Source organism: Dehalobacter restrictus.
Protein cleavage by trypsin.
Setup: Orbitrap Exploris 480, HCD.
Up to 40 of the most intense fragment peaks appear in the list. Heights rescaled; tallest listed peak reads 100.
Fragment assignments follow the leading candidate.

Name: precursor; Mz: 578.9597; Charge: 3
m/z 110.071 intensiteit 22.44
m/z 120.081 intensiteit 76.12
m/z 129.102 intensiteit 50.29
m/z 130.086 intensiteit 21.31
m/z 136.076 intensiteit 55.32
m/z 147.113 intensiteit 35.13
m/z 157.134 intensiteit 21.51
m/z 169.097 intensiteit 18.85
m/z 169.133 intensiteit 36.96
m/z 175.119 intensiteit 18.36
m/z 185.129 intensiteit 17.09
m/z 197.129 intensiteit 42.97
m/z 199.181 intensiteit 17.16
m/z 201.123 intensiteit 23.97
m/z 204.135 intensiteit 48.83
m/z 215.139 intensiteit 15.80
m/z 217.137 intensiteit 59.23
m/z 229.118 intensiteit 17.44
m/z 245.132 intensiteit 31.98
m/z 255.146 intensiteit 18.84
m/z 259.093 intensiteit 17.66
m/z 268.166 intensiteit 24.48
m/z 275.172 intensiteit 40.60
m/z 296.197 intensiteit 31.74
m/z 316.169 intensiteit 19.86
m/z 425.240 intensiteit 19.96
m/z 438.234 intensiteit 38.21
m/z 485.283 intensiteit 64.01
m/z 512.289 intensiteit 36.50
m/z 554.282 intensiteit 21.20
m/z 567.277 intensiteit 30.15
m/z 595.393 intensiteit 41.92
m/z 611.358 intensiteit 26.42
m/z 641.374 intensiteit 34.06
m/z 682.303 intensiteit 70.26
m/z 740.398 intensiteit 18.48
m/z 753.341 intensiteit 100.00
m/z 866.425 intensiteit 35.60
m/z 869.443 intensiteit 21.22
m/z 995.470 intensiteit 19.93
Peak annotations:
m/z 129.102: y1-H2O
m/z 130.086: y1-NH3
m/z 136.076: Imm-Y
m/z 147.113: y1
m/z 157.134: IA-CO internal
m/z 169.097: AP internal
m/z 169.133: PV-CO internal
m/z 185.129: IA internal
m/z 197.129: PV internal
m/z 201.123: VE-CO internal
m/z 204.135: y2
m/z 217.137: a2
m/z 229.118: VE internal
m/z 245.132: b2
m/z 259.093: EE internal
m/z 268.166: APV internal
m/z 275.172: y3
m/z 296.197: PVV internal
m/z 316.169: b3
m/z 425.240: PVVE internal
m/z 438.234: y4
m/z 512.289: b5
m/z 554.282: PVVEE internal
m/z 567.277: y5
m/z 611.358: b6
m/z 682.303: y6
m/z 740.398: b7
m/z 753.341: y7
m/z 866.425: y8
m/z 869.443: b8
m/z 995.470: y9
Candidates, best first:
1. MIAPVVEELADEYAGK (0.99)
Modifications: none; Chemical formula: C77H123N17O26S; Explained intensity: 77%; Backbone bonds with an ion: 13 of 15; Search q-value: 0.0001; Protein match: Thioredoxin (trxA, A0A857DJF5); Protein positions: 39-54; Species: Dehalobacter restrictus